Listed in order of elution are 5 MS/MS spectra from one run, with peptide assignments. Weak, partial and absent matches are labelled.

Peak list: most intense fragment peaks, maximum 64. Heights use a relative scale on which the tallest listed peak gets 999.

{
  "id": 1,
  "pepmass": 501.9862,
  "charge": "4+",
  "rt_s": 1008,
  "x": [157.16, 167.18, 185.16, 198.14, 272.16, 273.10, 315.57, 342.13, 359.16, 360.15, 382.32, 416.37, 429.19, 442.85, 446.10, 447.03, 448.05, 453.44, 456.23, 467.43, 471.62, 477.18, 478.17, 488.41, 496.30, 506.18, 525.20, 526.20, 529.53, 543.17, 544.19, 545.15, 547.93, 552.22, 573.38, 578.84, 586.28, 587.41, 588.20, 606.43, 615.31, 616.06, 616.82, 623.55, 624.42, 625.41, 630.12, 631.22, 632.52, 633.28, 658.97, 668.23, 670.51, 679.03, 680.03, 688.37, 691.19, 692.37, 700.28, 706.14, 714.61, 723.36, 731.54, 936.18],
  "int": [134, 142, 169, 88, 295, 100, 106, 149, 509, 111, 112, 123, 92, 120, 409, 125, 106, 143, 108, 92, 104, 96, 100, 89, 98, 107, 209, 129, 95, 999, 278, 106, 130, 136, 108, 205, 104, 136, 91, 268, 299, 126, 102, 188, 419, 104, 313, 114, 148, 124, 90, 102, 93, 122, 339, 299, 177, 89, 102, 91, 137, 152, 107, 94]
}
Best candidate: QSLGHGQH[+57.0215]GSGSGQSPSPSR (prob. 20%); else [+57.0215]-QSLGHGQHGSGSGQSPSPSR (prob. 15%)
The doubt is over which residue is modified.
Neutral mass: 2003.916 Da
Peak annotations (best match): 359.16: y3, 360.15: y3 iso1, 446.10: y4, 447.03: y4 iso1, 506.18: b5-NH3, 525.20: y5-H2O, 543.17: y5, 544.19: y5 iso1, 624.42: b13^2, 630.12: y6, 631.22: y6 iso1, 688.37: b14^2, 691.19: b7-NH3, 692.37: b7-NH3 iso1

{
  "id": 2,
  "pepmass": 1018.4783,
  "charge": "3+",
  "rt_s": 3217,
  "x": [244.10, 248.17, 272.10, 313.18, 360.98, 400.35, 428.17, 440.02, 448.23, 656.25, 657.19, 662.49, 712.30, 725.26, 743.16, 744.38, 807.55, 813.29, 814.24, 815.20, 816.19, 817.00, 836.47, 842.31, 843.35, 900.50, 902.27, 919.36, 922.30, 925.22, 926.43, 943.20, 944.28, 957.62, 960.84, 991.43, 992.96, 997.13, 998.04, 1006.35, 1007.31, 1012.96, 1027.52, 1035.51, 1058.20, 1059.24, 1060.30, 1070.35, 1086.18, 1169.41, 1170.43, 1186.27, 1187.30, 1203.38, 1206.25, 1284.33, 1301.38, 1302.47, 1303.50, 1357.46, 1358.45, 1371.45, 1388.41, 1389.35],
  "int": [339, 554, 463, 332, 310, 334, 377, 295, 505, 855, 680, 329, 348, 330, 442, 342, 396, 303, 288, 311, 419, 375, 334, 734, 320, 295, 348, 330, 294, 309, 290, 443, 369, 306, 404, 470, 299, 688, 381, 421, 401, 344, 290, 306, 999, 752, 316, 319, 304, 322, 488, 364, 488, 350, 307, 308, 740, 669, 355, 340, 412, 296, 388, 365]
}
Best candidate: RDGVLDSVTDQDSKDSTYSM[+15.9949]SSTLSLTK picked at isotope +1 (prob. 80%); else RDGVLDSVTDQ[+0.9840]DSKDSTYSM[+15.9949]SSTLSLTK (prob. 5%)
Deamidation and a 13C precursor both add about 1 Da.
Neutral mass: 3052.413 Da (M+1 peak)
Peak annotations (best match): 244.10: a2, 248.17: y2, 272.10: b2, 360.98: y3, 428.17: b4, 448.23: y4, 656.25: b6, 662.49: y6, 743.16: b7, 816.19: b15^2, 836.47: y8, 842.31: b8, 843.35: b8 iso1, 1035.51: b19^2, 1070.35: y10, 1301.38: b12, 1302.47: b12 iso1, 1371.45: b13-NH3, 1388.41: b13, 1389.35: b13 iso1

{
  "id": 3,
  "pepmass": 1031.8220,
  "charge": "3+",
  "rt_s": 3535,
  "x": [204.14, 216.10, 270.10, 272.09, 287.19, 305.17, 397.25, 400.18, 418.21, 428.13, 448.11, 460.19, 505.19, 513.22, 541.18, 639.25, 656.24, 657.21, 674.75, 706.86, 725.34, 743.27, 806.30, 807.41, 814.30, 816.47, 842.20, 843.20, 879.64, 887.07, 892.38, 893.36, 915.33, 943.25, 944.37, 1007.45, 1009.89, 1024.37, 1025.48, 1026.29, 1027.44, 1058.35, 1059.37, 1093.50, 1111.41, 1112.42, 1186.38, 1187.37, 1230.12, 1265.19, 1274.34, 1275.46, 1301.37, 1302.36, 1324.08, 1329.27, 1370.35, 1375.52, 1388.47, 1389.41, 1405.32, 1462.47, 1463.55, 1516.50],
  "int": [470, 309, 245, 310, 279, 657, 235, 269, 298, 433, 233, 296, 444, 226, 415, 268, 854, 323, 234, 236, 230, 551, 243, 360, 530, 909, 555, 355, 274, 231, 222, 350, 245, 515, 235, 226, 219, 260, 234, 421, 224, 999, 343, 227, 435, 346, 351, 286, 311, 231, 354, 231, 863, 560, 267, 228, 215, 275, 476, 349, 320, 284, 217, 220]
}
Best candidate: unassigned
Neutral mass: 3092.444 Da

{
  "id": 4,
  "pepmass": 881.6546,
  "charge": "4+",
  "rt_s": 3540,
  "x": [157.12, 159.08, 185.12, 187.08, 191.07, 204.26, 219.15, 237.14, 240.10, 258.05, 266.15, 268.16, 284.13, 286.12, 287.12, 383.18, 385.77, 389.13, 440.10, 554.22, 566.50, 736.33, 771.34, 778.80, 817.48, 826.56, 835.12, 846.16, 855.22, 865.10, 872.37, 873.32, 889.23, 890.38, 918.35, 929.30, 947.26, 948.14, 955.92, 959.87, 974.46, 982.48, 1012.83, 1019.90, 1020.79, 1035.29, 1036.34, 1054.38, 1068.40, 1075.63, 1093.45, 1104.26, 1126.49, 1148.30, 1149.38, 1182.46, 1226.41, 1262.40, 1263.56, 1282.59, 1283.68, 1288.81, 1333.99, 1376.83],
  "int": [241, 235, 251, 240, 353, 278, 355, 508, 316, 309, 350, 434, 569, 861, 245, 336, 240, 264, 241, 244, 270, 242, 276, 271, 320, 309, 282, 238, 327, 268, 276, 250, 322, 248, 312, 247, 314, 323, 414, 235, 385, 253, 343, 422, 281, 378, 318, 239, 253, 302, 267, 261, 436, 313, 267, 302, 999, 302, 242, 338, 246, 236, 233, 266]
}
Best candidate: DSTYSMSSTLSLTK[+57.0215]ADYESHNLYTC[+57.0215]EVVHK (prob. 35%); else DSTYSMSSTLSLTKADYESH[+57.0215]NLYTC[+57.0215]EVVHK (prob. 25%); else DSTYSMSSTLSLTKADYE[+57.0215]SHNLYTC[+57.0215]EVVHK (prob. 15%); else DSTYSMSSTLSLTKAD[+57.0215]YESHNLYTC[+57.0215]EVVHK (prob. 10%)
The doubt is over which residue is modified.
Neutral mass: 3522.589 Da
Peak annotations (best match): 266.15: y2-H2O, 284.13: y2, 383.18: y3, 554.22: b5, 771.34: y6, 872.37: y7, 889.23: y22^3, 918.35: y23^3 or b24^3, 947.26: y15^2 or y24^3, 1019.90: y26^3 or b18^2, 1035.29: y8, 1054.38: b19-NH3^2 or b19-H2O^2, 1075.63: y17^2, 1126.49: y18^2 or b29^3, 1148.30: y9, 1149.38: y9 iso1, 1182.46: y19^2, 1226.41: y20^2, 1262.40: y10, 1263.56: y10 iso1, 1282.59: y21^2, 1376.83: y23^2 or b24^2

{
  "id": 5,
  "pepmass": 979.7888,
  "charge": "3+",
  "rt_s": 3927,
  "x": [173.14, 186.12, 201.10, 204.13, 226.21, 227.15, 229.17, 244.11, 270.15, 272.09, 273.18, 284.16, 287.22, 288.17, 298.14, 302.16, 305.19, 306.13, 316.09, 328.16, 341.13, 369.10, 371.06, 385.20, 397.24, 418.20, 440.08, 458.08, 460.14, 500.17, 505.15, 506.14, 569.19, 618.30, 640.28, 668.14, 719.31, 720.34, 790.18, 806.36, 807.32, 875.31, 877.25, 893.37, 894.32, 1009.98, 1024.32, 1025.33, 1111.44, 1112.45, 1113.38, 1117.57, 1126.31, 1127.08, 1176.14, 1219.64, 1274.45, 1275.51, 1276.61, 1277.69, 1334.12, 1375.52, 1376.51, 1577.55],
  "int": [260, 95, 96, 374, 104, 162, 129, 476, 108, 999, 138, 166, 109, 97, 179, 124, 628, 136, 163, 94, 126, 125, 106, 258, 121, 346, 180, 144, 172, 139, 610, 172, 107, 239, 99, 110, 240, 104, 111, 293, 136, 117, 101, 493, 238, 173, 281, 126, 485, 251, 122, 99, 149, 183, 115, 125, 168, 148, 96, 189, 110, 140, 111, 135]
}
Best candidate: not identified
Neutral mass: 2936.345 Da

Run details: The sample under study is from Plasmodium berghei ANKA. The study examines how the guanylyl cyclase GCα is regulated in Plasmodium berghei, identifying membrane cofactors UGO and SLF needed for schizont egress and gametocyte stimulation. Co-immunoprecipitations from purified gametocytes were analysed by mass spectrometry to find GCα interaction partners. Conditions of this sample: strain: ANKA; material: purified gametocytes; extract: co-immunoprecipitation, on-bead trypsin digest. Proteolysis: trypsin. Mass spectrometer used: Orbitrap Fusion Lumos. Fragment masses are of low resolution, good to about 0.5 m/z.